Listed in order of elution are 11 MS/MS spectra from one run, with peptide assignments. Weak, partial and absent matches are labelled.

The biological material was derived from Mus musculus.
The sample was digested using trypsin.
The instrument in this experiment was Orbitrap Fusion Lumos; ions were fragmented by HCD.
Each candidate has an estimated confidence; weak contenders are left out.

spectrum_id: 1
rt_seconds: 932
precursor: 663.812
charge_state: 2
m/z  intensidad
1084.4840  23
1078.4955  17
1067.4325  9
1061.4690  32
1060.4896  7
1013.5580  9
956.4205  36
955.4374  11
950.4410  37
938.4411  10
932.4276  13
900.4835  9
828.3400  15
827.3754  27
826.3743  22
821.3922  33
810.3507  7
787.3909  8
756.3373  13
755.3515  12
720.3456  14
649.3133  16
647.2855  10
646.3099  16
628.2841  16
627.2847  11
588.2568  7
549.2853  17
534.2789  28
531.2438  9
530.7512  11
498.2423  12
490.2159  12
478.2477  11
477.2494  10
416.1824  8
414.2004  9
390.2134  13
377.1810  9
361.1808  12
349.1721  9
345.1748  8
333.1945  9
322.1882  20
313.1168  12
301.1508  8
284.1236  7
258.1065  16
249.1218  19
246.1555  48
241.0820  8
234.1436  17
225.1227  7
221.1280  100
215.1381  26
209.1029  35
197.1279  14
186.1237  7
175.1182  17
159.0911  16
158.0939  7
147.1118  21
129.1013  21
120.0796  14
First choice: TFQETADK[Carbamidomethyl]DSK [more likely than not, 75%] / another sequence or form [less likely, 25%]
Ions assigned: 221.1280 is a2 | 950.4410 is y8 | 821.3922 is y7 | 1061.4690 is y9-NH3 | 534.2789 is y4 | 147.1118 is y1 | 129.1013 is y1-H2O | 249.1218 is b2 | 1078.4955 is y9 | 234.1436 is y2 | 649.3133 is y5 | 120.0796 is Imm-F | 720.3456 is y6 | 932.4276 is y8-H2O | 530.7512 is y9-H2O²⁺ | 531.2438 is y9-NH3²⁺ | 349.1721 is y3 | 377.1810 is b3 | 1060.4896 is y9-H2O

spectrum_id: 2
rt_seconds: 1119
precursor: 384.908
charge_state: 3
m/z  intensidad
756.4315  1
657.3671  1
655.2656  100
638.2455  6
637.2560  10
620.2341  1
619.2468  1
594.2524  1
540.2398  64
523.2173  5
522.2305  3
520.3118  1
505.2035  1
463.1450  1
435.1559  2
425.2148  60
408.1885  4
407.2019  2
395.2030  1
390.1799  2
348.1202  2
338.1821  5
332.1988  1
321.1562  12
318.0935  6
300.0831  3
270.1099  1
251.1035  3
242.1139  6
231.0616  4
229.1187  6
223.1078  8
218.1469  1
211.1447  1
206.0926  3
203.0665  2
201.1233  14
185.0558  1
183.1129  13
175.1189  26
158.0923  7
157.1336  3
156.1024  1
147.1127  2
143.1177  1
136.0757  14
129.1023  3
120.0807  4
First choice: IGLIVHK[Carbamidomethyl]TSK [less likely, 35%] / another sequence or form [more likely than not, 65%]
Ions assigned: 129.1023 is y1-H2O | 147.1127 is y1 | 520.3118 is y4 | 657.3671 is y5 | 143.1177 is a2 | 756.4315 is y6

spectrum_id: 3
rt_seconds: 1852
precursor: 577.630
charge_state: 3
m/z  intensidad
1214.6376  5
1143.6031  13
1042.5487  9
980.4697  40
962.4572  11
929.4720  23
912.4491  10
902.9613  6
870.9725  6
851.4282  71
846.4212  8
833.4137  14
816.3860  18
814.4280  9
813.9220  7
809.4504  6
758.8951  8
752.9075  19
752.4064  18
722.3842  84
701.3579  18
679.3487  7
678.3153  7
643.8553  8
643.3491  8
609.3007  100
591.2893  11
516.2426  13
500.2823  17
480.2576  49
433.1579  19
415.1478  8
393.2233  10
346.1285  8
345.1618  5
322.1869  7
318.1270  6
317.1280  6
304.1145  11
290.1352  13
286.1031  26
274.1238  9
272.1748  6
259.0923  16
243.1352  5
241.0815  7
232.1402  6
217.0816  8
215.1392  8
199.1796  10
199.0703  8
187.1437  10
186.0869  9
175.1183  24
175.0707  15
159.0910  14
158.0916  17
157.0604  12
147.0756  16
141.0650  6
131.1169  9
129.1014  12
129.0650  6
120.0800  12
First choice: LC[Carbamidomethyl]AATATILDK[Carbamidomethyl]PEDR [more likely than not, 75%] / another sequence or form [less likely, 25%]
Ions assigned: 175.1183 is y1 | 929.4720 is y7 | 701.3579 is y5 | 816.3860 is y6 | 158.0916 is y1-NH3 | 516.2426 is y4 | 1143.6031 is y9 | 912.4491 is y7-NH3 | 274.1238 is b2 | 1042.5487 is y8 | 345.1618 is b3 | 1214.6376 is y10

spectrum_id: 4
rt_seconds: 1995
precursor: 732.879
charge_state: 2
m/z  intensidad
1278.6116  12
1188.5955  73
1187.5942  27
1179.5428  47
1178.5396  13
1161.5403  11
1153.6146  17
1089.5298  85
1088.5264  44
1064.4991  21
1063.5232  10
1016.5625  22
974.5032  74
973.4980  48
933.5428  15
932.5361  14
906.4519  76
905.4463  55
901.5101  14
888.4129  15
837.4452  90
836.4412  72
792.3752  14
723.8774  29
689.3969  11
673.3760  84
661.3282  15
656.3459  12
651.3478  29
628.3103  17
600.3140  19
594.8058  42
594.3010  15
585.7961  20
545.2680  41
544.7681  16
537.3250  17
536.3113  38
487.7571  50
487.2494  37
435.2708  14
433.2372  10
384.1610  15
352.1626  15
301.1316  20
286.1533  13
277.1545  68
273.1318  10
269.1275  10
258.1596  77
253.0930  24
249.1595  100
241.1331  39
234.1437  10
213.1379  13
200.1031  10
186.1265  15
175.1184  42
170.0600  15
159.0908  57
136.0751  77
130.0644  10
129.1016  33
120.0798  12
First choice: YLVDHYHTFLR selected as M+1 [almost certain, 99%]
PTMs: none
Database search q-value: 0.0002
Protein's organism: Mus musculus
Order not shown by the fragments: Y1-L2, H7-T8, F9-L10
Ions assigned: 249.1595 is a2 | 837.4452 is y6 isotope | 1089.5298 is y8 isotope | 673.3760 is y5 | 136.0751 is Imm-Y | 974.5032 is y7 isotope | 1188.5955 is y9 isotope | 836.4412 is y6 | 277.1545 is b2 | 973.4980 is y7 | 1088.5264 is y8 | 175.1184 is y1 | 594.8058 is y9²⁺ isotope | 545.2680 is y8²⁺ isotope | 487.2494 is y7²⁺ | 1187.5942 is y9 | 600.3140 is a5 | 628.3103 is b5 | 544.7681 is y8²⁺ | 594.3010 is y9²⁺ | 352.1626 is int(VDH) | 435.2708 is y3 | 656.3459 is y5-NH3 | 120.0798 is Imm-F

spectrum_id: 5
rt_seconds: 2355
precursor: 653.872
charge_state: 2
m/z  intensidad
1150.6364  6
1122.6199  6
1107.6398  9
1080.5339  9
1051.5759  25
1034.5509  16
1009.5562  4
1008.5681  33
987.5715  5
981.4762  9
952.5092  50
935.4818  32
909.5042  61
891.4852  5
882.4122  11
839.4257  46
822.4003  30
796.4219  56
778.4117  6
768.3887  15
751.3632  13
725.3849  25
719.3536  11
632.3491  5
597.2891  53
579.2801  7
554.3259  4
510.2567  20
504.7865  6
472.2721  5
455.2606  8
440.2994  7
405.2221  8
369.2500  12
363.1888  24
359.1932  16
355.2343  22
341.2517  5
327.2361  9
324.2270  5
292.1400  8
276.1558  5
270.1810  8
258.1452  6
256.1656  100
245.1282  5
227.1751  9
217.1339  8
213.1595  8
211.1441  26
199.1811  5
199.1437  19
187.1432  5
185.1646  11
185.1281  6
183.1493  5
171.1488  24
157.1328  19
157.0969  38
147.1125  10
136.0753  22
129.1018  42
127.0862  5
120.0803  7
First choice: GVVVLAK[Carbamyl]SFSEK [highly likely, 90%]
PTMs: carbamylation on K7
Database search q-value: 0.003
Protein's organism: Mus musculus
Order not shown by the fragments: G1-V2
Ions assigned: 256.1656 is b3 | 597.2891 is y5 | 952.5092 is y8 | 839.4257 is y7 | 129.1018 is a2 | 157.0969 is b2 | 935.4818 is y8-NH3 | 822.4003 is y7-NH3 | 1051.5759 is y9 | 171.1488 is int(VV-CO) | 363.1888 is y3 | 355.2343 is b4 | 510.2567 is y4 | 199.1437 is int(VV) | 157.1328 is int(LA-CO) | 1034.5509 is y9-NH3 | 768.3887 is y6 | 751.3632 is y6-NH3 | 185.1646 is int(VL-CO) | 147.1125 is y1 | 213.1595 is int(VL) | 579.2801 is y5-H2O | 120.0803 is Imm-F | 1150.6364 is y10 | 258.1452 is y2-H2O | 185.1281 is int(LA) | 276.1558 is y2

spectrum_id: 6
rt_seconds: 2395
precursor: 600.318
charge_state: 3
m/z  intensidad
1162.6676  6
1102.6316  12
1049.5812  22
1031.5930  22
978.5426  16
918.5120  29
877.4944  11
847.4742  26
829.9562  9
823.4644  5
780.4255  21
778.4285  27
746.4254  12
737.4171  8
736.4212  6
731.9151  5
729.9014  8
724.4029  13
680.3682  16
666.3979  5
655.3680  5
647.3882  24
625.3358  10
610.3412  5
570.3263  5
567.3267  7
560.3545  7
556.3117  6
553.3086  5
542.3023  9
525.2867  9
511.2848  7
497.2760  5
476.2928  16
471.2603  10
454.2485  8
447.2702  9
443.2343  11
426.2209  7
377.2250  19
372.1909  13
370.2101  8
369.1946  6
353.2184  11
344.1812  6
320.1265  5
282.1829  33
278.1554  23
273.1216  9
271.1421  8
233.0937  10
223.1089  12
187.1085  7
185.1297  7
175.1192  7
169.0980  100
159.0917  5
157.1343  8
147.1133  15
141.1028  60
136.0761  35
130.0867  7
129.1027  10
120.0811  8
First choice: YSSPTTIATVMSLSK[Carbamidomethyl]R [more likely than not, 75%] / another sequence or form [less likely, 25%]
Ions assigned: 136.0761 is Imm-Y | 778.4285 is y6 | 647.3882 is y5 | 1049.5812 is y9 | 978.5426 is y8 | 223.1089 is a2 | 877.4944 is y7 | 233.0937 is b2-H2O | 447.2702 is y3 | 175.1192 is y1 | 560.3545 is y4 | 1162.6676 is y10 | 320.1265 is b3-H2O

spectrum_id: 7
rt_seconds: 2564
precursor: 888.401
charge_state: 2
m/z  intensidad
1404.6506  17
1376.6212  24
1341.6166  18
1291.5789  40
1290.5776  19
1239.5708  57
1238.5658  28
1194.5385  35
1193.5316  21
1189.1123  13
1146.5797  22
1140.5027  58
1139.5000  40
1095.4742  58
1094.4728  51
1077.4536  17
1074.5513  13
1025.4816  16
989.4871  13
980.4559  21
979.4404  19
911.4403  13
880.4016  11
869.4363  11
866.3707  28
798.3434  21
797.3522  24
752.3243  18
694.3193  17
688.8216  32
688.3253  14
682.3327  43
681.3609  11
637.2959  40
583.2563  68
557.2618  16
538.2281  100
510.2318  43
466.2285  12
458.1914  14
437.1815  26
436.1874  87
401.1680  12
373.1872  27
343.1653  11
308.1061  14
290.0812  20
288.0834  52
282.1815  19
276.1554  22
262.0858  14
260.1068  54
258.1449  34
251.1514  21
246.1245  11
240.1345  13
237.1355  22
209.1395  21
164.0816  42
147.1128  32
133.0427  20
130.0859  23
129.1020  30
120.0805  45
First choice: N[Deamidated]GDLHVDNIDVFC[Carbamidomethyl]EK [almost certain, 98%]
PTMs: deamidation on N1 and carbamidomethylation on C13
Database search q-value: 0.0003
Protein's organism: Mus musculus
Order not shown by the fragments: N1-D3
Ions assigned: 538.2281 is b5 | 436.1874 is y3 | 583.2563 is y4 | 1095.4742 is b10 isotope | 288.0834 is b3 | 1094.4728 is b10 | 120.0805 is Imm-F | 510.2318 is a5 | 682.3327 is y5 | 1139.5000 is y9 | 637.2959 is b6 | 258.1449 is y2-H2O | 147.1128 is y1 | 129.1020 is y1-H2O | 1238.5658 is y10 | 866.3707 is b8 | 797.3522 is y6 | 130.0859 is y1-NH3 | 237.1355 is int(HV) | 276.1554 is y2 | 1193.5316 is b11 | 209.1395 is int(HV-CO) | 251.1514 is int(LH) | 133.0427 is Imm-C(cam) | 290.0812 is int(C[Carbamidomethyl]E) | 979.4404 is b9 | 752.3243 is b7 | 1077.4536 is b10-NH3 | 308.1061 is int(FC[Carbamidomethyl]) | 262.0858 is int(C[Carbamidomethyl]E-CO) | 688.3253 is y11²⁺ | 458.1914 is int(DNID) | 401.1680 is b4

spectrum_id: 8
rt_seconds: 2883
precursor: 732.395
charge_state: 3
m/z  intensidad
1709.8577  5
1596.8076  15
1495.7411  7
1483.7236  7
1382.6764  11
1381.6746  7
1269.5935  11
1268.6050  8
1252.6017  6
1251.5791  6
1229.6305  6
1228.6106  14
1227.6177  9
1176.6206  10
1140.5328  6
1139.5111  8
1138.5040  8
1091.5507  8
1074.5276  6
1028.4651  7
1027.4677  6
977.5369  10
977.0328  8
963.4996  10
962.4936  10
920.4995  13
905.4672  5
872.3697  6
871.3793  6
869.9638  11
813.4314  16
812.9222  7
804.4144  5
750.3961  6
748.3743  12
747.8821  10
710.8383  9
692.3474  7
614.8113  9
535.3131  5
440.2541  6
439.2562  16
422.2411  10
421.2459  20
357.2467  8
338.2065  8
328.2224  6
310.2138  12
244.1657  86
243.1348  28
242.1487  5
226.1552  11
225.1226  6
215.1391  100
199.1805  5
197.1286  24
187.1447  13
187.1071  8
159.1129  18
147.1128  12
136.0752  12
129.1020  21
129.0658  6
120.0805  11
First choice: EILTLLQGVHQ[Deamidated]GTGFQDIPK [highly likely, 85%] / EILTLLQ[Deamidated]GVHQGTGFQDIPK [less likely, 10%]
Too few site-determining ions to place the modification firmly.
PTMs: deamidation on Q11
Protein's organism: Mus musculus
Order not shown by the fragments: E1-I2, L6-V9, G14-D17
Ions assigned, assuming the first: 215.1391 is a2 | 244.1657 is y2 | 243.1348 is b2 | 129.1020 is y1-H2O | 439.2562 is b4-H2O | 813.4314 is y15²⁺ | 1228.6106 is y11 | 920.4995 is y17²⁺ | 147.1128 is y1 | 748.3743 is y14-NH3²⁺ | 226.1552 is y2-H2O | 869.9638 is y16²⁺ | 120.0805 is Imm-F | 963.4996 is y9 isotope | 962.4936 is y9 | 977.5369 is y18²⁺ isotope | 747.8821 is y14-H2O²⁺ | 614.8113 is y11²⁺ | 338.2065 is b3-H2O | 357.2467 is y3 | 1091.5507 is y10 | 977.0328 is y18²⁺ | 1495.7411 is y14-NH3 | 328.2224 is a3 | 225.1226 is b2-H2O | 1074.5276 is y10-NH3 | 242.1487 is int(LQ) | 905.4672 is y8 | 804.4144 is y7

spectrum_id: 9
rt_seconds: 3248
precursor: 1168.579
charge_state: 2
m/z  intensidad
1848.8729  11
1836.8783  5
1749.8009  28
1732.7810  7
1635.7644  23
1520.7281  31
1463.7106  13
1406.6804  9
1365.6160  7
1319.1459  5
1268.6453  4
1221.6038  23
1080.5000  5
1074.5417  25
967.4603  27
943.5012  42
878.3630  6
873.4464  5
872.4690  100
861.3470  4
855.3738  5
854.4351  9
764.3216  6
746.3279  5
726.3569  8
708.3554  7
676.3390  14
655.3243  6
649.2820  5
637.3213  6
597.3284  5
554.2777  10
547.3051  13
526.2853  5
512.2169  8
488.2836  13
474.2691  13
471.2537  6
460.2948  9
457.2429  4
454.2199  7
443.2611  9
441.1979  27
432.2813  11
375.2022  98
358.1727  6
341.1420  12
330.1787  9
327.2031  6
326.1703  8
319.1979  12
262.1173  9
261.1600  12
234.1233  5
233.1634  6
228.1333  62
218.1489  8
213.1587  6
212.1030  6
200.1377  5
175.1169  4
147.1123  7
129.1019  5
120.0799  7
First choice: INFLVNN[Deamidated]GGGQFMAPVEDITAK [almost certain, 98%]
PTMs: deamidation on N7
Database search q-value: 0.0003
Protein's organism: Mus musculus
Order not shown by the fragments: I1-N2, G10-Q11, P15-V16
Ions assigned: 872.4690 is y8 | 375.2022 is b3 | 228.1333 is b2 | 943.5012 is y9 | 1520.7281 is y15 | 1749.8009 is y17 | 441.1979 is int(PVED) | 1074.5417 is y10 | 1635.7644 is y16 | 1221.6038 is y11 | 676.3390 is y6 | 1463.7106 is y14 | 474.2691 is int(NFLV) | 488.2836 is b4 | 547.3051 is y5 | 319.1979 is y3 | 261.1600 is int(FL) | 432.2813 is y4 | 1848.8729 is y18 | 554.2777 is int(PVEDI) | 1406.6804 is y13 | 262.1173 is int(NF) | 326.1703 is int(PVE) | 218.1489 is y2 | 120.0799 is Imm-F | 1732.7810 is y17-NH3 | 147.1123 is y1 | 471.2537 is b4-NH3 | 655.3243 is int(PVEDIT) | 358.1727 is b3-NH3 | 327.2031 is int(LVN) | 233.1634 is int(FL-CO) | 213.1587 is int(LV) | 200.1377 is a2 | 234.1233 is int(NF-CO) | 873.4464 is b8 | 129.1019 is y1-H2O

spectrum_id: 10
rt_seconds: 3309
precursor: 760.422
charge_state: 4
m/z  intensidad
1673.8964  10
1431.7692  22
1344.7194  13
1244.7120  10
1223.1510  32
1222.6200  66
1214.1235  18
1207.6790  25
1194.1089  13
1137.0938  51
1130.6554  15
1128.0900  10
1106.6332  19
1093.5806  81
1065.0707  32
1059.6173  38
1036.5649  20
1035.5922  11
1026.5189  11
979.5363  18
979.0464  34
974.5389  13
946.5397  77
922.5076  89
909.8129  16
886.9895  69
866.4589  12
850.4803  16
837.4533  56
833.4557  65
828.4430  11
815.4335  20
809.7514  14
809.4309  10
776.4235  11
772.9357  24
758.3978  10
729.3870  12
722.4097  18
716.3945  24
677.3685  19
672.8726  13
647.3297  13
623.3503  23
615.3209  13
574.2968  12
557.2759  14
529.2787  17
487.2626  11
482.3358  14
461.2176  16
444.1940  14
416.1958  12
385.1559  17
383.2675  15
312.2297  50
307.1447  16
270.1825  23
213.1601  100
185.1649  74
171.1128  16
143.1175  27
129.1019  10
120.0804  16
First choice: VIVIGIGNSGGDLAVEISHTAK[Carbamidomethyl]QVFLSTR [highly likely, 90%]
PTMs: carbamidomethylation on K22
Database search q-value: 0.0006
Protein's organism: Mus musculus
Order not shown by the fragments: V1-I2, I4-G5, F25-R29
Ions assigned: 213.1601 is b2 | 922.5076 is y16²⁺ | 1093.5806 is y20²⁺ | 185.1649 is a2 | 886.9895 is y15²⁺ | 1222.6200 is y23²⁺ | 833.4557 is y7-NH3 | 837.4533 is y14²⁺ | 1137.0938 is y21²⁺ | 312.2297 is b3 | 979.0464 is y17²⁺ | 1065.0707 is y19²⁺ | 143.1175 is int(IG-CO) | 1207.6790 is y10 | 716.3945 is y12²⁺ | 772.9357 is y13²⁺ | 270.1825 is int(VIG) | 623.3503 is y5 | 1431.7692 is y12 | 815.4335 is y23³⁺ | 1036.5649 is y18²⁺ | 1106.6332 is y9 | 722.4097 is y6 | 1214.1235 is y23-NH3²⁺ | 850.4803 is y7 | 120.0804 is Imm-F | 171.1128 is int(IG) | 909.8129 is y26³⁺ | 383.2675 is int(IVIG) | 482.3358 is b5 | 672.8726 is y11²⁺ | 1194.1089 is y22²⁺ | 1344.7194 is y11 | 729.3870 is y20³⁺ | 1035.5922 is y8 | 828.4430 is y14-H2O²⁺ | 758.3978 is y21³⁺ | 1673.8964 is y14 | 1128.0900 is y21-H2O²⁺

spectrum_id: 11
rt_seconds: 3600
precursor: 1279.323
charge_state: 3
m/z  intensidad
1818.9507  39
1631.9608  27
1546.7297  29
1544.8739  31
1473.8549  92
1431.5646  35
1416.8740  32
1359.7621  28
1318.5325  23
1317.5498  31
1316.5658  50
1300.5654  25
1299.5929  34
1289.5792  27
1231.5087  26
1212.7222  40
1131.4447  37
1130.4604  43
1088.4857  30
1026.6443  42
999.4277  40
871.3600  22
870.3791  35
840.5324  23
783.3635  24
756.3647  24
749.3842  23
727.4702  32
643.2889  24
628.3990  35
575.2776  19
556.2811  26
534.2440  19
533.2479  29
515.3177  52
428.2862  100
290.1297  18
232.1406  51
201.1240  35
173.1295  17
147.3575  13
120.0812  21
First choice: WVQDNIAN[Deamidated]FGGNPGSVTIFGESAGGFSVSVLVLSPLAK [about even, 55%] / WVQDNIANFGGN[Deamidated]PGSVTIFGESAGGFSVSVLVLSPLAK [less likely, 30%] / another sequence or form [less likely, 15%]
Protein's organism: Mus musculus
Ions assigned, assuming the first: 428.2862 is y4 | 1473.8549 is y15 | 515.3177 is y5 | 1026.6443 is y10 | 628.3990 is y6 | 201.1240 is y2-NH3 | 1299.5929 is b12-H2O | 1416.8740 is y14 | 727.4702 is y7 | 1544.8739 is y16 | 1631.9608 is y17 | 1300.5654 is b12-NH3 | 756.3647 is b6 | 643.2889 is b5 | 120.0812 is Imm-F